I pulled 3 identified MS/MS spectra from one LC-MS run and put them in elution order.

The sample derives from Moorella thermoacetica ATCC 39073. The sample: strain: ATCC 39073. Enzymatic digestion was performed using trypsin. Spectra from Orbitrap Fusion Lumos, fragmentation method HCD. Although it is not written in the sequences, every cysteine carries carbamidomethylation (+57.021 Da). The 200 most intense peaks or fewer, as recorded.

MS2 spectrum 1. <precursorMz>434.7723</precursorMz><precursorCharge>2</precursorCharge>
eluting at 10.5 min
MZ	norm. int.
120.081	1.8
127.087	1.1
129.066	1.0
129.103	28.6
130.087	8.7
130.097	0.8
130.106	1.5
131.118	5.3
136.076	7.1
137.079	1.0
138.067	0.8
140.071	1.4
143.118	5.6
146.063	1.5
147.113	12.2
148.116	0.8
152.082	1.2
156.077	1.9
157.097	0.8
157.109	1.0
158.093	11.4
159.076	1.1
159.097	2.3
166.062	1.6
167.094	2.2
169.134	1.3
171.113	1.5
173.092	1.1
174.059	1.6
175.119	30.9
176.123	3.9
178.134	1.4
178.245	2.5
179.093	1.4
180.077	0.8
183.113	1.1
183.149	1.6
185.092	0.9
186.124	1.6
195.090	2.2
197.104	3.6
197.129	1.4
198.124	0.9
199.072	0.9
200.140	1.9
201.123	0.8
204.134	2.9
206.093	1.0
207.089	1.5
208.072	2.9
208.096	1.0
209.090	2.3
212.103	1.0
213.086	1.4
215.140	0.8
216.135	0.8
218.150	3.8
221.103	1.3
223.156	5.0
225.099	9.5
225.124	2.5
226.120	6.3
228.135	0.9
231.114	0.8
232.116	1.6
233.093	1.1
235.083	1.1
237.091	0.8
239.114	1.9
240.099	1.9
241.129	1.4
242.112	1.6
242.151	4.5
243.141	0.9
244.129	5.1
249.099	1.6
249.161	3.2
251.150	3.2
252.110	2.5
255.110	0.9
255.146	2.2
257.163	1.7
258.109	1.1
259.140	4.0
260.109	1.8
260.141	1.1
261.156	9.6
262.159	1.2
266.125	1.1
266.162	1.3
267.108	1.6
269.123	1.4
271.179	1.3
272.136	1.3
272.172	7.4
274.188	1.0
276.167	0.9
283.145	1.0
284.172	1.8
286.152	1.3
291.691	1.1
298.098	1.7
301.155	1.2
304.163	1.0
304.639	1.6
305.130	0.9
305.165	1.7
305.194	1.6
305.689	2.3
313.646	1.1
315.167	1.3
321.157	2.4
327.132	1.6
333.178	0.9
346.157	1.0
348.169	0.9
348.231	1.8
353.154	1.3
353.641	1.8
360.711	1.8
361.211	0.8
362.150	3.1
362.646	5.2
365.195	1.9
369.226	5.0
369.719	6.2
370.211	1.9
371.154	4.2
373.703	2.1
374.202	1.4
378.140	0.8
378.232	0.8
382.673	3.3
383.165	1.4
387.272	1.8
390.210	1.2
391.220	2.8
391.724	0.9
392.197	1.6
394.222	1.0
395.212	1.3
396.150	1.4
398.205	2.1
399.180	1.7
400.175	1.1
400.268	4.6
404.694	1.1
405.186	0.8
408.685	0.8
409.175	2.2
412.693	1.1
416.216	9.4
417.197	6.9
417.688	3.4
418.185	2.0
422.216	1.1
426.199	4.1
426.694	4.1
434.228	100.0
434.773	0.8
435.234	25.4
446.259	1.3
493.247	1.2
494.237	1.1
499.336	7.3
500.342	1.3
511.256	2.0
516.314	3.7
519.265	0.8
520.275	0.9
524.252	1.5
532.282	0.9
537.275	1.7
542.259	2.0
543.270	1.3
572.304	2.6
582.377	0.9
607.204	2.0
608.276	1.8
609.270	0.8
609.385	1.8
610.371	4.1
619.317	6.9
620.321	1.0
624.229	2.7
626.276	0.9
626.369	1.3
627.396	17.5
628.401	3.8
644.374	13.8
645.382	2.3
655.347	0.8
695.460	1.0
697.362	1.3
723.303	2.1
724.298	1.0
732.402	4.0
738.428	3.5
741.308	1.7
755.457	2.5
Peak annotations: 175.119 [y1 +R]; 272.172 [y2 +P]; 400.268 [y3 +K]; 499.336 [y4 +V]; 627.396 [y5 +Q]; 755.457 [y6 +Q]; 378.232 [y6++]; 242.151 [b2 +LQ]; 370.211 [b3 +Q]; 157.109 [y1-H2O]; 158.093 [y1-NH3]; 255.146 [y2-NH3]; 610.371 [y5-NH3]; 305.689 [y5-NH3++]; 738.428 [y6-NH3]; 369.719 [y6-NH3++]; 225.124 [b2-NH3]; 434.773 [precursor++]; 159.097 [y1-NH3 13C]; 176.123 [y1 13C]; 500.342 [y4 13C]; 628.401 [y5 13C]
Top hit: LQQVKPR (secure, 99%)

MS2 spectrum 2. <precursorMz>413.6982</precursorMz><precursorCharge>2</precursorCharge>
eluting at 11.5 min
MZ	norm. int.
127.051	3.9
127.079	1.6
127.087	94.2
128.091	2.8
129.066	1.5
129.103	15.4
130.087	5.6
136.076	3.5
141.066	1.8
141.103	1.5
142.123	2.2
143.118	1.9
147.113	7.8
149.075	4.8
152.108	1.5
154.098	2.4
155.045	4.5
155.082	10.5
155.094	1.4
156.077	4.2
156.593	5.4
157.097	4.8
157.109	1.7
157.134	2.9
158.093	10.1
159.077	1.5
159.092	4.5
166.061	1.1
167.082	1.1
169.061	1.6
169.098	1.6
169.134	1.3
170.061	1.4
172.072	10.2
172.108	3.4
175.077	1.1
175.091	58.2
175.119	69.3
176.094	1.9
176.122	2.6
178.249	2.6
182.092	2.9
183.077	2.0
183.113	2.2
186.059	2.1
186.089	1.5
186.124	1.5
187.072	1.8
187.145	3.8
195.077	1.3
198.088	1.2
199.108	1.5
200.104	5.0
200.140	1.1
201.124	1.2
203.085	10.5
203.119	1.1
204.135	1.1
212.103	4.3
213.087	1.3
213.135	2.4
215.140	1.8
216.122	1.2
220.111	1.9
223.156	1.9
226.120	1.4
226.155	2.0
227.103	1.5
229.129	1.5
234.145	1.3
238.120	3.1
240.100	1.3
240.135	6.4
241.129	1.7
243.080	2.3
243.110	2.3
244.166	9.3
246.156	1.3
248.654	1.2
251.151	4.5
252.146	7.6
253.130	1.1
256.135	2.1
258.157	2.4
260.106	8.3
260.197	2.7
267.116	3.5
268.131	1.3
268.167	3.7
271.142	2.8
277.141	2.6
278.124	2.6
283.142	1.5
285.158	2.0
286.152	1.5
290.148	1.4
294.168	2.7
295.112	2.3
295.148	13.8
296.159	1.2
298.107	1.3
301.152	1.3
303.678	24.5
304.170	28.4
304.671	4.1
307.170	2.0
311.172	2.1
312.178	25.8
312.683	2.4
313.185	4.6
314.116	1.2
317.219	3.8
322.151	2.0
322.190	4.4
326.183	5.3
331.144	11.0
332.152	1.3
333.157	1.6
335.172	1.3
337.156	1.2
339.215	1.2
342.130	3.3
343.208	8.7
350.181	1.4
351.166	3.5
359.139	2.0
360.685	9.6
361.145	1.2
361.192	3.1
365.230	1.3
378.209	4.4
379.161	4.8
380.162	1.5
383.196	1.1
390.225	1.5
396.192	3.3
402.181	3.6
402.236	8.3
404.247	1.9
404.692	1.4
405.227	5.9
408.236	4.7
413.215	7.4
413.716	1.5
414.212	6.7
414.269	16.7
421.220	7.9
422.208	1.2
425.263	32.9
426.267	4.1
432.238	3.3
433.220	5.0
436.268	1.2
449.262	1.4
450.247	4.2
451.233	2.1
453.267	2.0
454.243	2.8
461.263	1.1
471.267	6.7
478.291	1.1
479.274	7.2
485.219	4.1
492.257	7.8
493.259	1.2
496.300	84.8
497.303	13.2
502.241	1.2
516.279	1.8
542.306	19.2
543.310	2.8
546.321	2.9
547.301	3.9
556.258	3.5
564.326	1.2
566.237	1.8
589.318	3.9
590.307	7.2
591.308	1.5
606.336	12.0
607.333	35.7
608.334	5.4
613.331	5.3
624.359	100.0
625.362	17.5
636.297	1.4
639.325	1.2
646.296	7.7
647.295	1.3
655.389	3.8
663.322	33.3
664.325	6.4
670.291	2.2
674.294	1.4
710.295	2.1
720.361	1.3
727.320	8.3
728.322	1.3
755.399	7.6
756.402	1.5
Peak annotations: 175.119 [y1 +R]; 322.151 [y2 +M[+15.9949]]; 485.219 [y3 +Y]; 556.258 [y4 +A]; 670.291 [y5 +N]; 727.320 [y6 +G]; 157.097 [b2 +VG]; 271.142 [b3 +N]; 157.109 [y1-H2O]; 158.093 [y1-NH3]; 258.157 [y2-CH4SO]; 421.220 [y3-CH4SO]; 492.257 [y4-CH4SO]; 663.322 [y6-CH4SO]; 710.295 [y6-NH3]; 253.130 [b3-H2O]; 129.103 [a2]; 404.692 [precursor-H2O++]; 136.076 [Y immonium]; 176.122 [y1 13C]; 493.259 [y4-CH4SO 13C]; 664.325 [y6-CH4SO 13C]; 728.322 [y6 13C]
Top hit: VGNAYM[+15.9949]R (probable, 90%)
Protein match: Ornithine carbamoyltransferase (Moth_1996, Q2RGZ7)
Probably mixed in: AMQALHR (2+), giving 203.085 [b2]; 312.178 [y2]; 331.144 [b3]; 402.181 [b4]; 425.263 [y3]; 496.300 [y4]; 624.359 [y5]; 755.399 [y6]

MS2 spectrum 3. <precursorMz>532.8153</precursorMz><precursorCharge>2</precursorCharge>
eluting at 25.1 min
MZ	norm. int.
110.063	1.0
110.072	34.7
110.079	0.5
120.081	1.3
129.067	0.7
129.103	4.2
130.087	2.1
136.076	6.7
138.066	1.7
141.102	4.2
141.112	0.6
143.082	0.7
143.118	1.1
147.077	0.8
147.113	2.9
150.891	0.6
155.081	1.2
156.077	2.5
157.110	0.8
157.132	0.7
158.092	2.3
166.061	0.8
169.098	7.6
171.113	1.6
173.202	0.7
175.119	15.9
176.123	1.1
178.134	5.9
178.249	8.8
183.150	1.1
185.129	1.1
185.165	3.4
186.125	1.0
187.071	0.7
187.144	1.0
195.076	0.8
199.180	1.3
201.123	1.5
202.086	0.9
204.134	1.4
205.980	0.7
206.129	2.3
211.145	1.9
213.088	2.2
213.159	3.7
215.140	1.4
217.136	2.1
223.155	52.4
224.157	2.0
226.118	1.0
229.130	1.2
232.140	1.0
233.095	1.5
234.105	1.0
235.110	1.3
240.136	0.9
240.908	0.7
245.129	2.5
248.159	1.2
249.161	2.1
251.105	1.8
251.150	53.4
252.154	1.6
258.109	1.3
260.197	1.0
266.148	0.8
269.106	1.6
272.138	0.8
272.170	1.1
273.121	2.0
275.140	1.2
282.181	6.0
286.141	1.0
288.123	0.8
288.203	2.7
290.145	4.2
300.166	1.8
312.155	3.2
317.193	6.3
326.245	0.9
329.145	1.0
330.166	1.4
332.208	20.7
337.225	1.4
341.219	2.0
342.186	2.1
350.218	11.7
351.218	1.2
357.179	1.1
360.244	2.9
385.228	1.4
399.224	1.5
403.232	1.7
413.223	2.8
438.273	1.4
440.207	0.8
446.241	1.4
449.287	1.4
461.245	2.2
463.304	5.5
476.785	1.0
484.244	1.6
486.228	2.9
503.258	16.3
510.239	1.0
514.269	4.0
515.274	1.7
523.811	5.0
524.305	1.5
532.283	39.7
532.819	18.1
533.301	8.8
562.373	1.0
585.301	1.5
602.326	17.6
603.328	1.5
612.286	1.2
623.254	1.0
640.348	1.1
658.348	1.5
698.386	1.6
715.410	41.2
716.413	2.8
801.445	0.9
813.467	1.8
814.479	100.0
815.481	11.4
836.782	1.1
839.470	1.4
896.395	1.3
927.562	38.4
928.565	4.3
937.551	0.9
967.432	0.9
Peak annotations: 175.119 [y1 +R]; 317.193 [y3 +AA]; 503.258 [y5 +GE]; 602.326 [y6 +V]; 715.410 [y7 +L]; 814.479 [y8 +V]; 927.562 [y9 +L]; 251.150 [b2 +HL]; 350.218 [b3 +V]; 463.304 [b4 +L]; 562.373 [b5 +V]; 157.110 [y1-H2O]; 158.092 [y1-NH3]; 229.130 [y2-NH3]; 300.166 [y3-NH3]; 486.228 [y5-NH3]; 585.301 [y6-NH3]; 698.386 [y7-NH3]; 332.208 [b3-H2O]; 223.155 [a2]; 523.811 [precursor-H2O++]; 524.305 [precursor-NH3++]; 143.082 [internal AA]; 185.165 [internal LV-CO]; 187.071 [internal GE]; 213.159 [internal LV]; 258.109 [internal GEA]; 286.141 [internal VGE]; 326.245 [internal LVL]; 329.145 [internal GEAA]; 357.179 [internal VGEA]; 399.224 [internal LVGE]; 110.072 [H immonium]; 176.123 [y1 13C]; 224.157 [a2 13C]; 252.154 [b2 13C]; 603.328 [y6 13C]; 716.413 [y7 13C]; 815.481 [y8 13C]; 928.565 [y9 13C]
Top hit: HLVLVGEAAR (secure, 99%)